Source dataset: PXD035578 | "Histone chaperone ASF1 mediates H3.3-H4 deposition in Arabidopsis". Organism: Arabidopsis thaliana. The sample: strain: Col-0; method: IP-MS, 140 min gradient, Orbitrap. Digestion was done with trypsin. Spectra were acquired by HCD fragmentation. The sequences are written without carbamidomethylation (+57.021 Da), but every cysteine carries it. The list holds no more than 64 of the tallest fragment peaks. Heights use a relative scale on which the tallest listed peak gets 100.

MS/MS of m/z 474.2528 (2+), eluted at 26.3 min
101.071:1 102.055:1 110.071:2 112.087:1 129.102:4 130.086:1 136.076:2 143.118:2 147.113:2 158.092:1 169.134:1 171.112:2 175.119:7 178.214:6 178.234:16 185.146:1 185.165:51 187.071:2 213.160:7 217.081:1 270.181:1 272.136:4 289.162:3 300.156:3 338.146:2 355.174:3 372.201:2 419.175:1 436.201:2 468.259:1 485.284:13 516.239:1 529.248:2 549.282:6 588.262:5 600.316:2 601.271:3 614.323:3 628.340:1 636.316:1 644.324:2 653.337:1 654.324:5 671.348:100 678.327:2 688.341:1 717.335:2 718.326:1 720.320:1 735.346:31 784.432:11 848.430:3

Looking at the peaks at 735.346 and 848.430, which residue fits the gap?
Taking the difference yields 113.084, in agreement with leucine or isoleucine (L/I), residue mass 113.084.

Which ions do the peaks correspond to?
175.119 y1 +R, 289.162 y2 +N, 436.201 y3 +M[+15.9949], 549.282 y4 +L, 678.327 y5 +E, 735.346 y6 +G, 848.430 y7 +I, 213.160 b2 +VI, 270.181 b3 +G, 158.092 y1-NH3, 272.136 y2-NH3, 372.201 y3-CH4SO, 419.175 y3-NH3, 485.284 y4-CH4SO, 614.323 y5-CH4SO, 671.348 y6-CH4SO, 717.335 y6-H2O, 718.326 y6-NH3, 784.432 y7-CH4SO, 185.165 a2, 300.156 internal IGE, 102.055 immonium E, 112.087 immonium R-NH3

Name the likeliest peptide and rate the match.
VIGELM[+15.9949]NR (99%)

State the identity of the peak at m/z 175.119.
m/z: 175.119 | Ion: y1 | Description: the last residue (R), charge 1+